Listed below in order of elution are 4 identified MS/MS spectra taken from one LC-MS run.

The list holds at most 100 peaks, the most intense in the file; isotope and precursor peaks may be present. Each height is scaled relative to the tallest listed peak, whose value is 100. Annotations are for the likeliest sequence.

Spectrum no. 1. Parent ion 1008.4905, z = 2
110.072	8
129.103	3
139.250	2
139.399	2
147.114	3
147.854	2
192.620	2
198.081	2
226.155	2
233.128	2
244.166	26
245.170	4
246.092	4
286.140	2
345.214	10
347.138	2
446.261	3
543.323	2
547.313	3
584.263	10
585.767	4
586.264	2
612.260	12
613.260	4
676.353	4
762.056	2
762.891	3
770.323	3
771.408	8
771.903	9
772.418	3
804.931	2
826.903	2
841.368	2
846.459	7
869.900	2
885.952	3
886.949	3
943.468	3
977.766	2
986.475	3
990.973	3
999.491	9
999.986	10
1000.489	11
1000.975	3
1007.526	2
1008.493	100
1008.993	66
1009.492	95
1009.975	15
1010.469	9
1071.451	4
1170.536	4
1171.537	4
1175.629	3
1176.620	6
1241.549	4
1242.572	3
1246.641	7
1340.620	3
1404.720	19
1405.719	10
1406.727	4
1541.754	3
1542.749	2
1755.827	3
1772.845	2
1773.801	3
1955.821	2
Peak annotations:
precursor(2+): 1008.493
precursor(2+)+2i: 1009.492
precursor(2+)+i: 1008.993
y2: 244.166
y14: 1404.720
b5: 612.260
precursor-H2O(2+)+2i: 1000.489
y14+i: 1405.719
precursor-H2O(2+)+i: 999.986
a5: 584.263
y3: 345.214
precursor-H2O(2+): 999.491
y15(2+)+i: 771.903
imm H: 110.072
y15(2+): 771.408
y8: 846.459
y12: 1246.641
b11: 1170.536
y6: 676.353
b10: 1071.451
b2: 246.092
b11+i: 1171.537
b5+i: 613.260
b11(2+): 585.767
b12: 1241.549
y2+i: 245.170
y14+2i: 1406.727
y1-H2O: 129.103
y5: 547.313
y1: 147.114
y4: 446.261
b7: 770.323
y17(2+): 885.952
y15: 1541.754
b13: 1340.620
y11: 1175.629
y15-NH3(2+): 762.891
b17: 1772.845
y2-H2O: 226.155
y16-NH3(2+): 826.903
y15+i: 1542.749
b8: 841.368
b11(2+)+i: 586.264
b3: 347.138
Sequences that fit:
1. MNTQHGTATEVAVETTTPK (very strong, 99%)

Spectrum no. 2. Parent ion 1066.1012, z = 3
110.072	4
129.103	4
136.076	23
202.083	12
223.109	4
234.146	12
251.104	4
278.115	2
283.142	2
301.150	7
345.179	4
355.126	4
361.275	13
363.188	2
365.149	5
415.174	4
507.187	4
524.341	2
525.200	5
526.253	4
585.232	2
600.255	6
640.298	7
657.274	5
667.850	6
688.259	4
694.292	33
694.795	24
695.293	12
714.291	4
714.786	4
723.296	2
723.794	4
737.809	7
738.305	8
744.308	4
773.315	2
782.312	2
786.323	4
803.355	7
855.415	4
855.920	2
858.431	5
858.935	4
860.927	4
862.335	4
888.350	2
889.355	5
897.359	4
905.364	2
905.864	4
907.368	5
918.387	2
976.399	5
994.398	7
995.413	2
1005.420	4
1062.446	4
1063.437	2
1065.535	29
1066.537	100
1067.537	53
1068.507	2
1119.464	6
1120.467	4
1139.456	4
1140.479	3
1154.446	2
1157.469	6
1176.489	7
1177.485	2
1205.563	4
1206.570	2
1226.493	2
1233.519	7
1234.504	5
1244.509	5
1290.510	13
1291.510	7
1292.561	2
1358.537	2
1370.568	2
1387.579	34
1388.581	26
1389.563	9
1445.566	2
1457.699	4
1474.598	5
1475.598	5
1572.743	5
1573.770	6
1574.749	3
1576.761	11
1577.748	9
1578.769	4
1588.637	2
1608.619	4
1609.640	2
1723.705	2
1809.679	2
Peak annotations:
y14: 1387.579
y14(2+): 694.292
y14+i: 1388.581
y14(2+)+i: 694.795
imm Y: 136.076
y13: 1290.510
y2: 234.146
y14(2+)+2i: 695.293
internal SN: 202.083
y15(2+)+i: 738.305
y12: 1233.519
y13+i: 1291.510
y6: 803.355
y5: 640.298
y15(2+): 737.809
b9: 994.398
y11: 1176.489
b10: 1157.469
y10: 1119.464
b5: 600.255
y15: 1474.598
b8: 907.368
b8-H2O: 889.355
internal YSN: 365.149
b6: 657.274
b11: 1244.509
y15+i: 1475.598
b9-H2O: 976.399
internal SY-CO: 223.109
y10+i: 1120.467
y4: 526.253
b13-NH3(2+): 714.786
y6-NH3: 786.323
imm H: 110.072
b10-H2O: 1139.456
y9: 1062.446
internal SY: 251.104
b16(2+)+i: 905.864
b13-H2O(2+): 714.291
b3: 415.174
b7: 744.308
b14: 1608.619
y8: 1005.420
y1-H2O: 129.103
y3-H2O: 345.179
b12: 1358.537
y11+i: 1177.485
y7: 918.387
b13(2+): 723.296
y3: 363.188
b16(2+): 905.364
y14-NH3: 1370.568
b11-H2O: 1226.493
b13: 1445.566
b2: 278.115
y16: 1588.637
Sequences that fit:
1. YNHGQGSYSYSNSYNSPGGGGGSDYNYESK (very strong, 99%)

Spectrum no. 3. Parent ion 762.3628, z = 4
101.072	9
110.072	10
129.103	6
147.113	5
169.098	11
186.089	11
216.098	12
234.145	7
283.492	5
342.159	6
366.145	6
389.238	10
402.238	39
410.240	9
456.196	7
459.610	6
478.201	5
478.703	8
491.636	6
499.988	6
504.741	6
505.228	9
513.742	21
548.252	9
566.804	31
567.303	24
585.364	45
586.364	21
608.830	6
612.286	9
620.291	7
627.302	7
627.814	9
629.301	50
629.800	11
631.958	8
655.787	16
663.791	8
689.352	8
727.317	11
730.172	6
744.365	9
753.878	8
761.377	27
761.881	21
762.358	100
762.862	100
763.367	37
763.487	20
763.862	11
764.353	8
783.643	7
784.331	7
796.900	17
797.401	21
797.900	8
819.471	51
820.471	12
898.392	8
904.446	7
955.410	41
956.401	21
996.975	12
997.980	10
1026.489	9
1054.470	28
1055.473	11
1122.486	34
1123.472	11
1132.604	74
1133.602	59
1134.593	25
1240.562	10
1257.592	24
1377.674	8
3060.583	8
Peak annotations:
precursor(4+): 762.358
y10: 1132.604
y10+i: 1133.602
y7: 819.471
y5: 585.364
b10: 955.410
y10(2+): 566.804
b11: 1054.470
y10(2+)+i: 567.303
y5+i: 586.364
y16(2+)+i: 797.401
y16(2+): 796.900
y7+i: 820.471
internal QS: 216.098
y20(2+): 996.975
b7: 727.317
internal GQ: 186.089
b11+i: 1055.473
imm H: 110.072
y3: 389.238
b6: 612.286
y7(2+): 410.240
imm Q: 101.072
b14(2+): 663.791
y13(2+): 689.352
y13: 1377.674
y16(2+)+2i: 797.900
b9: 898.392
b4: 456.196
y18(2+): 904.446
b8: 784.331
b3: 342.159
y1-H2O: 129.103
b10(2+): 478.201
y1: 147.113
Sequences that fit:
1. FGHNGVDGNGVGQSQAGSGSTPSEPHPVLEK (very strong, 99%)

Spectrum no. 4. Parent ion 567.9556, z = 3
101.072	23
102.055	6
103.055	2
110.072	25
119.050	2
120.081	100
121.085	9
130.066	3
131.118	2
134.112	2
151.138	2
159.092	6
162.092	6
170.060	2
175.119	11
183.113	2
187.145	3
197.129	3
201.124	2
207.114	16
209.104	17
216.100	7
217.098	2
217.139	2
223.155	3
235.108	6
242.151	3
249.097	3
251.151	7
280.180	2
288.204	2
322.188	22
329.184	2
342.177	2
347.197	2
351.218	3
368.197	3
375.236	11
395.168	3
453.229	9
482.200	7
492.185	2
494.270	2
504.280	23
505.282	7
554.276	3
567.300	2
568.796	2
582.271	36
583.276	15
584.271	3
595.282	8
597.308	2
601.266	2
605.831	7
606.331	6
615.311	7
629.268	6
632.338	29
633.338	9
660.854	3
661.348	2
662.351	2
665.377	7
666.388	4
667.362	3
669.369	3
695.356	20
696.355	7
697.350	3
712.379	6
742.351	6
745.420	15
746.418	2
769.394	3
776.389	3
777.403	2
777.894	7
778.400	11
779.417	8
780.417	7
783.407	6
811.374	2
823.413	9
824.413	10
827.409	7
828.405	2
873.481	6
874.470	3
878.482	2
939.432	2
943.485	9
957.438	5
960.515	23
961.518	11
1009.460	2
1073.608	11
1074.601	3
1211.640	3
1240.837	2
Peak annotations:
imm F: 120.081
y5: 632.338
imm H: 110.072
y8: 960.515
imm Q: 101.072
y4: 504.280
a2: 207.114
y6: 745.420
y1: 175.119
y13(2+)+i: 778.400
y8+i: 961.518
y3: 375.236
y8-NH3: 943.485
y5+i: 633.338
imm F+i: 121.085
internal SEQH: 482.200
y13(2+): 777.894
internal HI: 251.151
internal SQ: 216.100
y10(2+): 605.831
y4+i: 505.282
y5-NH3: 615.311
y10(2+)+i: 606.331
b5: 629.268
b6: 742.351
y7: 873.481
imm E: 102.055
b2: 235.108
b8: 957.438
y11-H2O(2+): 660.854
internal HI-CO: 223.155
internal QL: 242.151
internal EQH: 395.168
y11-NH3(2+): 661.348
b8-H2O: 939.432
b2-H2O: 217.098
b7-H2O: 811.374
internal IS-H2O: 183.113
internal ISQ: 329.184
internal IS: 201.124
y6+i: 746.418
y2: 288.204
Sequences that fit:
1. FSEQHISQLQESIR (very strong, 99%)

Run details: The sample comes from Homo sapiens. The sample: material: cultured cells; method: SILAC triplex (light, medium, heavy), Q Exactive HCD DDA; mixed cell types: embryonic stem cells, embryonic stem cell-derived MSC, bone marrow-derived MSC; extract: nuclear protein fraction; fraction: 4. Fragmented using HCD.